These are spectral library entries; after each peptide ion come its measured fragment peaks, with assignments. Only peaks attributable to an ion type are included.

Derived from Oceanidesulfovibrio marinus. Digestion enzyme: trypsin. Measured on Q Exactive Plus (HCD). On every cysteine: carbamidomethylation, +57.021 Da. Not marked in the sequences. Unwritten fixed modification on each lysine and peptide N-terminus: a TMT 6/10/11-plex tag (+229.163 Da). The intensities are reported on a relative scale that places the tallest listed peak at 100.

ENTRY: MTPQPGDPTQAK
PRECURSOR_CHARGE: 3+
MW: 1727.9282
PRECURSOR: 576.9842
| Product m/z | RA | Ion |
| --- | --- | --- |
| 687.368 | 100.0 | b4 |
| 270.108 | 88.8 | int(PGD) |
| 447.312 | 80.2 | y2 |
| 376.275 | 76.3 | y1 |
| 462.258 | 70.4 | b2 |
| 230.170 | 54.5 | intact tag |
| 575.371 | 52.1 | y3 |
| 956.470 | 50.7 | b7 |
| 773.471 | 45.0 | y5 |
| 387.239 | 40.9 | y5(2+) |
| 659.374 | 28.9 | a4 |
| 521.789 | 23.2 | y8(2+) |
| 676.419 | 20.8 | y4 |
| 361.209 | 18.0 | b1 |
| 378.234 | 12.8 | y5-H2O(2+) |
| 558.343 | 12.4 | y3-NH3 |
| 327.166 | 10.1 | int(TPQ) |
| 512.784 | 9.1 | y8-H2O(2+) |
| 101.071 | 9.0 | imm Q |
| 309.156 | 8.3 | int(TPQ-H2O) |
| 378.725 | 8.2 | y5-NH3(2+) |
Confidence: almost certain

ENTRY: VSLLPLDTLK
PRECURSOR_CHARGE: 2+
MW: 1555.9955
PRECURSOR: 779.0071
| Product m/z | RA | Ion |
| --- | --- | --- |
| 915.571 | 100.0 | y6 |
| 642.438 | 98.9 | b4 |
| 529.354 | 60.7 | b3 |
| 230.170 | 53.4 | intact tag |
| 590.407 | 52.7 | y3 |
| 329.238 | 44.1 | b1 |
| 376.275 | 38.9 | y1 |
| 416.270 | 28.2 | b2 |
| 967.604 | 23.5 | b7 |
| 1228.772 | 23.3 | y9 |
| 301.243 | 22.3 | a1 |
| 1028.656 | 16.6 | y7 |
| 489.359 | 11.3 | y2 |
| 770.001 | 10.3 | prec-H2O(2+) |
| 705.434 | 9.7 | y4 |
| 614.443 | 9.3 | a4 |
| 501.360 | 9.1 | a3 |
| 511.344 | 7.3 | b3-H2O |
| 1141.738 | 5.4 | y8 |
| 1181.727 | 4.1 | b9 |
| 852.575 | 3.9 | b6 |
| 326.171 | 3.5 | int(PLD) |
| 1068.647 | 3.1 | b8 |
| 458.290 | 3.0 | y6(2+) |
| 818.519 | 3.0 | y5 |
| 388.274 | 1.9 | a2 |
| 897.559 | 1.7 | y6-H2O |
Confidence: almost certain

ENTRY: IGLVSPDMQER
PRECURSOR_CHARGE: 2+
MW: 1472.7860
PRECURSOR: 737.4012
| Product m/z | RA | Ion |
| --- | --- | --- |
| 230.170 | 100.0 | intact tag |
| 563.260 | 53.0 | y4 |
| 175.119 | 39.7 | y1 |
| 343.254 | 36.7 | b1 |
| 911.538 | 33.7 | b7 |
| 315.259 | 26.7 | a1 |
| 1131.543 | 26.0 | y10 |
| 513.359 | 24.1 | b3 |
| 612.427 | 20.5 | b4 |
| 699.460 | 20.5 | b5 |
| 862.370 | 14.4 | y7 |
| 400.275 | 12.1 | b2 |
| 961.439 | 11.4 | y8 |
| 775.343 | 6.6 | y6 |
| 1299.681 | 6.3 | b10 |
| 728.398 | 6.3 | prec-H2O(2+) |
| 485.364 | 6.0 | a3 |
| 104.053 | 4.3 | imm M |
| 287.134 | 4.2 | y2-NH3 |
| 213.087 | 3.9 | int(PD) |
| 158.092 | 3.8 | y1-NH3 |
| 1074.522 | 3.4 | y9 |
| 1042.578 | 3.4 | b8 |
Confidence: almost certain

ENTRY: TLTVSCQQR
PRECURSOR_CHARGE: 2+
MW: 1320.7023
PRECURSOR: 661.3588
| Product m/z | RA | Ion |
| --- | --- | --- |
| 230.170 | 100.0 | intact tag |
| 175.119 | 77.6 | y1 |
| 331.217 | 49.2 | b1 |
| 652.358 | 43.4 | prec-H2O(2+) |
| 644.419 | 36.4 | b4 |
| 878.415 | 32.1 | y7 |
| 991.495 | 28.9 | y8 |
| 444.301 | 28.1 | b2 |
| 545.349 | 22.5 | b3 |
| 731.451 | 21.8 | b5 |
| 678.296 | 19.6 | y5 |
| 891.483 | 15.4 | b6 |
| 777.367 | 14.7 | y6 |
| 286.151 | 14.2 | y2-NH3 |
| 1019.545 | 12.4 | b7 |
| 303.223 | 11.8 | a1 |
| 158.092 | 9.3 | y1-NH3 |
| 101.071 | 9.1 | imm Q |
| 112.087 | 8.6 | imm R-NH3 |
| 626.409 | 7.3 | b4-H2O |
Confidence: almost certain

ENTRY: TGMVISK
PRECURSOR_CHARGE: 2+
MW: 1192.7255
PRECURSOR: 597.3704
| Product m/z | RA | Ion |
| --- | --- | --- |
| 230.170 | 100.0 | intact tag |
| 376.275 | 34.6 | y1 |
| 463.307 | 28.4 | y2 |
| 331.217 | 26.5 | b1 |
| 576.391 | 26.1 | y3 |
| 618.348 | 25.2 | b4 |
| 519.279 | 24.9 | b3 |
| 588.365 | 21.7 | prec-H2O(2+) |
| 863.521 | 19.7 | y6 |
| 731.431 | 17.2 | b5 |
| 675.459 | 15.6 | y4 |
| 388.238 | 9.2 | b2 |
| 303.222 | 9.0 | a1 |
| 590.352 | 7.5 | a4 |
| 491.282 | 6.9 | a3 |
| 806.499 | 6.3 | y5 |
| 818.465 | 4.0 | b6 |
Confidence: almost certain